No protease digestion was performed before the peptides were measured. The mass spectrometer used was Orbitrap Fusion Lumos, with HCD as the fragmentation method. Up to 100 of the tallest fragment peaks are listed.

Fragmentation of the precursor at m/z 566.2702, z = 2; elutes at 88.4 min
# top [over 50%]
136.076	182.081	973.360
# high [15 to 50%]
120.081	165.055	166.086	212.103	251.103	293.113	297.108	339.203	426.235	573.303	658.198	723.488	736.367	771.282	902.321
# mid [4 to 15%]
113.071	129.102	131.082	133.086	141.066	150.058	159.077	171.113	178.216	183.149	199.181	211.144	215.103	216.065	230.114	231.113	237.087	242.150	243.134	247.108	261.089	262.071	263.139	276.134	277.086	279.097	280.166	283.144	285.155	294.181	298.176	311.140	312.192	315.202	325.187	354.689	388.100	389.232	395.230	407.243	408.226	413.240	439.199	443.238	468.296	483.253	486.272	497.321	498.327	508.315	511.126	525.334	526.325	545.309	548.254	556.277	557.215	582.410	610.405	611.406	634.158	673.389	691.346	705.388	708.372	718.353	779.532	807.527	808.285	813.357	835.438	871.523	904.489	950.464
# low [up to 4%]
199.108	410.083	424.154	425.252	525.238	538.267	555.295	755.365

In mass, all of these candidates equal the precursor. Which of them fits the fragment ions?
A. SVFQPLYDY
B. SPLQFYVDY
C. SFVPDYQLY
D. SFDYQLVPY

SPLQFYVDY, listed as B. Matched b and y fragment ions: 4 for A, 8 for B, 2 for C and 2 for D.

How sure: 99%
What each peak is: y1 = 182.081; immonium Y = 136.076; y2 = 297.108; immonium F = 120.081; b5 = 573.303; b6 = 736.367; b4 = 426.235; PLQ internal = 339.203; y2-H2O = 279.097; b8 = 950.464; a6 = 708.372; b6-H2O = 718.353; b3 = 298.176; b7 = 835.438; a5 = 545.309; b3-H2O = 280.166; PLQF internal = 486.272; QFY internal = 439.199; b5-NH3 = 556.277; b4-H2O = 408.226; b5-H2O = 555.295; FYVD internal = 525.238; QFYV internal = 538.267